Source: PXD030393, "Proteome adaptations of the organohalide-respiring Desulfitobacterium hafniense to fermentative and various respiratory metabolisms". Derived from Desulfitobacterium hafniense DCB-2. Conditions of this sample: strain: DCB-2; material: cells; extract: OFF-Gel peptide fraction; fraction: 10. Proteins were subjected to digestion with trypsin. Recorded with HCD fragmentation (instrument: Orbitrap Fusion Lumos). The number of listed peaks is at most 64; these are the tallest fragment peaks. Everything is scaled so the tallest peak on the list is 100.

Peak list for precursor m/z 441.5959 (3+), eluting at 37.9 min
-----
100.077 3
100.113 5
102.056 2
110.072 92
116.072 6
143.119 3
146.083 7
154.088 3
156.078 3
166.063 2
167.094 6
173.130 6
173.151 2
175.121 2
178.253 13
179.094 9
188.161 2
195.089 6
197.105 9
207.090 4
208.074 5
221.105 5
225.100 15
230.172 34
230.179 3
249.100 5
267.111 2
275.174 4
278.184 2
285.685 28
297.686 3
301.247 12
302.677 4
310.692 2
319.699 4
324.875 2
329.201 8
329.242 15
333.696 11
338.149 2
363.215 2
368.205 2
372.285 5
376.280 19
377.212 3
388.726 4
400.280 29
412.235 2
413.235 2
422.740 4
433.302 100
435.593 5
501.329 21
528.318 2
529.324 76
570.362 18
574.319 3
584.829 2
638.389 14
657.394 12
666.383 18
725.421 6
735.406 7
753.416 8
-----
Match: (+229.16)-VAEHSHGK(+229.16)
ID confidence: confident
Modifications: a TMT 6/10/11-plex tag on the N-terminus and a TMT 6/10/11-plex tag on K8; Theoretical neutral mass: 1321.7508 Da; Precursor error: +11.4 ppm; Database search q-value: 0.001; Protein match: Arsenite-activated ATPase ArsA (Dhaf_1189, B8G132); Residues: 552-559; Organism: Desulfitobacterium hafniense
Explained peaks:
y2: 433.30
imm. H: 110.07
b3: 529.32
whole tag: 230.17
b2: 400.28
y3(2+): 285.69
a3: 501.33
y1: 376.28
y3: 570.36
b4: 666.38
b1: 329.24
internal HS: 225.10
a4: 638.39
y4: 657.39
a1: 301.25
b4(2+): 333.70
internal HS-CO: 197.11
b5: 753.42
y4(2+): 329.20
b5-H2O: 735.41
a5: 725.42
internal HG: 195.09
internal HG-CO: 167.09
precursor-H2O(3+): 435.59
internal EH-H2O: 249.10
a2: 372.29
internal HS-H2O: 207.09
y5-H2O(2+): 388.73
b5(2+): 377.21
imm. E: 102.06
internal AEH: 338.15
b5-H2O(2+): 368.21
internal EH: 267.11